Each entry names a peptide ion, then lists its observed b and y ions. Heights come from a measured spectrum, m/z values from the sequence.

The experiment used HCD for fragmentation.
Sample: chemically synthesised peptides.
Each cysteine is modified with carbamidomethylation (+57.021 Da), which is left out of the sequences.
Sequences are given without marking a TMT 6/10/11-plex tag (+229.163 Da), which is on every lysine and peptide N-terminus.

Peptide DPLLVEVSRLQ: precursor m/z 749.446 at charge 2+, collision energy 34
[
345.197 1000 <b1>
1153.694 670 <y10>
619.869 320 <b9(2+)>
668.418 190 <b4>
896.529 150 <b6>
767.486 130 <b5>
602.362 110 <y5>
830.473 110 <y7>
731.405 100 <y6>
943.557 100 <y8>
555.334 90 <b3>
676.411 70 <b10(2+)>
147.076 50 <y1>
260.160 50 <y2>
995.597 40 <b7>
442.250 30 <b2>
503.294 30 <y4>
577.351 20 <y10(2+)>
1056.641 20 <y9>
1082.630 20 <b8>
]

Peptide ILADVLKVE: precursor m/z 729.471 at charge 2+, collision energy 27
[
655.944 1000 <b8(2+)>
606.410 600 <b7(2+)>
642.402 520 <b4>
343.254 480 <b1>
816.539 330 <y5>
456.338 290 <b2>
1115.687 280 <y8>
1002.603 190 <y7>
527.375 180 <b3>
717.471 180 <y4>
604.387 170 <y3>
741.471 140 <b5>
931.566 120 <y6>
854.555 90 <b6>
]

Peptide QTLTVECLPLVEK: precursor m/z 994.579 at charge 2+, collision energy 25
[
814.524 1000 <y5>
1174.634 710 <b8>
1216.681 520 <y8>
376.276 490 <y1>
772.477 450 <b5>
505.318 390 <y2>
572.361 380 <b3>
1416.797 370 <y10>
901.519 340 <b6>
673.408 330 <b4>
358.229 310 <b1>
1087.638 310 <y7>
1315.749 240 <y9>
459.276 230 <b2>
1061.550 230 <b7>
1630.929 230 <y12>
1483.839 190 <b11>
604.387 180 <y3>
1612.882 170 <b12>
927.608 150 <y6>
1529.881 110 <y11>
1384.771 100 <b10>
]